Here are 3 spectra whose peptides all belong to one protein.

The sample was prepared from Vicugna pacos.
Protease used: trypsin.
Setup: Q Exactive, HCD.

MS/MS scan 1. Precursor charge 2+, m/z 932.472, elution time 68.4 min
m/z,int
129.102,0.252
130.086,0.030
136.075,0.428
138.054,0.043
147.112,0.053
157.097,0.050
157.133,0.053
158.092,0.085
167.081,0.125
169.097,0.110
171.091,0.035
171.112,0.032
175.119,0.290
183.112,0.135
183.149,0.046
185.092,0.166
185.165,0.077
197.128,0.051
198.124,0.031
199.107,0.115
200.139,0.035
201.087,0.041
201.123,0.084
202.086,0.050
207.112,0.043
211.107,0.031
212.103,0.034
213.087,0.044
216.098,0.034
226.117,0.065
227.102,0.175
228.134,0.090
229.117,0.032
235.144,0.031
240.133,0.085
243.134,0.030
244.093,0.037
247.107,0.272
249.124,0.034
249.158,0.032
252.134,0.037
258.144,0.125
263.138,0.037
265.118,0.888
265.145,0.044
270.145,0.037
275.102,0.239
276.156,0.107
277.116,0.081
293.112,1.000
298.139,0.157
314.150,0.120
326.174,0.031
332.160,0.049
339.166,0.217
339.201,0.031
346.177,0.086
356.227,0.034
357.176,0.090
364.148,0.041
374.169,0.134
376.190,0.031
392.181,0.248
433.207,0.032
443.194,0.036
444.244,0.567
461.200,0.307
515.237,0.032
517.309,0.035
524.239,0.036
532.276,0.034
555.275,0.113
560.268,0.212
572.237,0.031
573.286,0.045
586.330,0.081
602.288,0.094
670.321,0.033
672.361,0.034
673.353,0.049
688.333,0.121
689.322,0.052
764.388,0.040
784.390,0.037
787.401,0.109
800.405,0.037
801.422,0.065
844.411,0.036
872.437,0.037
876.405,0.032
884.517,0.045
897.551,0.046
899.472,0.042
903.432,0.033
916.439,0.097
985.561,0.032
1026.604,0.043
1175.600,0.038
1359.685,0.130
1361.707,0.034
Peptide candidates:
1. EYVLPSFEVQVEPAEK (0.99)
Fragment annotation: 147.11 (y1) | 276.16 (y2) | 444.24 (y4) | 573.29 (y5) | 672.36 (y6) | 800.41 (y7) | 899.47 (y8) | 1175.60 (y10) | 1359.69 (y12) | 293.11 (b2) | 392.18 (b3) | 129.10 (y1-H2O) | 130.09 (y1-NH3) | 258.14 (y2-H2O) | 555.28 (y5-H2O) | 275.10 (b2-H2O) | 374.17 (b3-H2O) | 265.12 (a2) | 157.10 (internal-PS-CO) | 167.08 (internal-PS-H2O) | 169.10 (internal-PA) | 185.09 (internal-PS) | 199.11 (internal-EP-CO) | 200.14 (internal-VQ-CO) | 201.09 (internal-AE) | 201.12 (internal-EV-CO) | 211.11 (internal-EV-H2O) | 227.10 (internal-EP) | 228.13 (internal-VQ) | 229.12 (internal-EV) | 235.14 (internal-YV-CO) | 249.12 (internal-FE-CO) | 263.14 (internal-YV) | 277.12 (internal-FE) | 298.14 (internal-EPA) | 314.15 (internal-PSF-H2O) | 332.16 (internal-PSF) | 339.17 (internal-EVQ-H2O) | 357.18 (internal-EVQ) | 364.15 (internal-SFE) | 461.20 (internal-PSFE) | 560.27 (internal-PSFEV) | 688.33 (internal-PSFEVQ) | 136.08 (immonium Y)

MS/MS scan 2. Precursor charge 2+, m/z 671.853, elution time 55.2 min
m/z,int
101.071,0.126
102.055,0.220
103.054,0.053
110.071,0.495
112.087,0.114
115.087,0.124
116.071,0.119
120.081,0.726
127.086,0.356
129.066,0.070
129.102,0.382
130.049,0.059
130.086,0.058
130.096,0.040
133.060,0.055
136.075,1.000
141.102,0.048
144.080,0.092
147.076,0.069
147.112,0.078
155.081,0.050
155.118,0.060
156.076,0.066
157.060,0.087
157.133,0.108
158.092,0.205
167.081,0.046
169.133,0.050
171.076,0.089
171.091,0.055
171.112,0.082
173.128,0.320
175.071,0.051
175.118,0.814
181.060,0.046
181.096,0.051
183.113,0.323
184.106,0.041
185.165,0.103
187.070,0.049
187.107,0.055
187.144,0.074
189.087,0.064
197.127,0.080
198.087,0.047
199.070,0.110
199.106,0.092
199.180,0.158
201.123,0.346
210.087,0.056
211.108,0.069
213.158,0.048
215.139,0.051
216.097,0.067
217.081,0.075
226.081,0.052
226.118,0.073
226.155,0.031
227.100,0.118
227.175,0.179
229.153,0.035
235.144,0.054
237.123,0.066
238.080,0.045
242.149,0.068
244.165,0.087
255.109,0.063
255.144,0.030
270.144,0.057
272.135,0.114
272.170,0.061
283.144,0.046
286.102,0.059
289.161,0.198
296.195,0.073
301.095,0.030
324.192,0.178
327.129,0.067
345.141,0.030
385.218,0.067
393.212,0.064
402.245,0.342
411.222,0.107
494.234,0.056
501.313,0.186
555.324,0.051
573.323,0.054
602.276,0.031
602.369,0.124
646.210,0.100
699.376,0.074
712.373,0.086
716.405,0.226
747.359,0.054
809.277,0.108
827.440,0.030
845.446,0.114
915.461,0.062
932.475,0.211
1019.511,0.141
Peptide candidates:
1. [-17.0265]-QVLSSENTVLNR (0.99)
Fragment annotation: 175.12 (y1) | 289.16 (y2) | 402.25 (y3) | 501.31 (y4) | 716.41 (y6) | 845.45 (y7) | 932.48 (y8) | 1019.51 (y9) | 211.11 (b2) | 324.19 (b3) | 411.22 (b4) | 158.09 (y1-NH3) | 272.14 (y2-NH3) | 385.22 (y3-NH3) | 699.38 (y6-NH3) | 827.44 (y7-H2O) | 915.46 (y8-NH3) | 393.21 (b4-H2O) | 183.11 (a2) | 296.20 (a3) | 327.13 (internal-ENT-H2O) | 345.14 (internal-ENT) | 101.07 (immonium Q) | 102.06 (immonium E) | 112.09 (immonium R-NH3)

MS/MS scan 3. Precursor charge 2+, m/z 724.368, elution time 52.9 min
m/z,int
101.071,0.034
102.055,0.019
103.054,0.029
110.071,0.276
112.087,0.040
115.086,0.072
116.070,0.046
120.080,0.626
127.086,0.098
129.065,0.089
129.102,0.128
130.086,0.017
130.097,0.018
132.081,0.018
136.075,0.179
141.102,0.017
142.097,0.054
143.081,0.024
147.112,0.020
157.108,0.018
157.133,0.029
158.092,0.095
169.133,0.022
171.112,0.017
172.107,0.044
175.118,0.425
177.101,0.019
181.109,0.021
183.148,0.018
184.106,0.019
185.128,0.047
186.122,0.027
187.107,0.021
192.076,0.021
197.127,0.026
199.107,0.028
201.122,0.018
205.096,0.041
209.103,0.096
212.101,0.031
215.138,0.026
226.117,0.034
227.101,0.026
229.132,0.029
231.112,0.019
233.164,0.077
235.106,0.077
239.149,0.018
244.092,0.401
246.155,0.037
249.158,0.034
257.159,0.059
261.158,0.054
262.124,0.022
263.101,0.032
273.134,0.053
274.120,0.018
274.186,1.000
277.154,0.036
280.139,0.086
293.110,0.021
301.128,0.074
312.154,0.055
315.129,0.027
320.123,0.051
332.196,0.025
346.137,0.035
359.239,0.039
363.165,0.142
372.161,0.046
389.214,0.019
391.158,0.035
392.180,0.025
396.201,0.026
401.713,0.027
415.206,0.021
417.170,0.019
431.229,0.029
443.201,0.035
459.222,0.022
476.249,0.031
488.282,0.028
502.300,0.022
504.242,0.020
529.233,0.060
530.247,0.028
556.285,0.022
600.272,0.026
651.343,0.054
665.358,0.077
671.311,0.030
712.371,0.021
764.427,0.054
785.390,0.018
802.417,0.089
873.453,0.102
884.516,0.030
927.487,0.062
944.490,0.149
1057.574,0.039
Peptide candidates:
1. AGDFLAAHYLDVR (0.99)
Fragment annotation: 175.12 (y1) | 274.19 (y2) | 389.21 (y3) | 502.30 (y4) | 665.36 (y5) | 802.42 (y6) | 401.71 (y6^2) | 873.45 (y7) | 944.49 (y8) | 1057.57 (y9) | 129.07 (b2) | 244.09 (b3) | 391.16 (b4) | 504.24 (b5) | 157.11 (y1-H2O) | 158.09 (y1-NH3) | 257.16 (y2-NH3) | 785.39 (y6-NH3) | 101.07 (a2) | 363.17 (a4) | 476.25 (a5) | 115.09 (internal-AA-CO) | 143.08 (internal-AA) | 157.13 (internal-LA-CO) | 181.11 (internal-AH-CO) | 185.13 (internal-LA) | 209.10 (internal-AH) | 233.16 (internal-FL-CO) | 235.11 (internal-DF-CO) | 249.16 (internal-YL-CO) | 261.16 (internal-FL) | 263.10 (internal-DF) | 273.13 (internal-HY-CO) | 277.15 (internal-YL) | 280.14 (internal-AAH) | 301.13 (internal-HY) | 320.12 (internal-GDF) | 332.20 (internal-FLA) | 392.18 (internal-YLD) | 443.20 (internal-AAHY) | 110.07 (immonium H) | 112.09 (immonium R-NH3) | 120.08 (immonium F) | 136.08 (immonium Y)

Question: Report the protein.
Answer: Complement C3 (C3, A0A6I9IV73).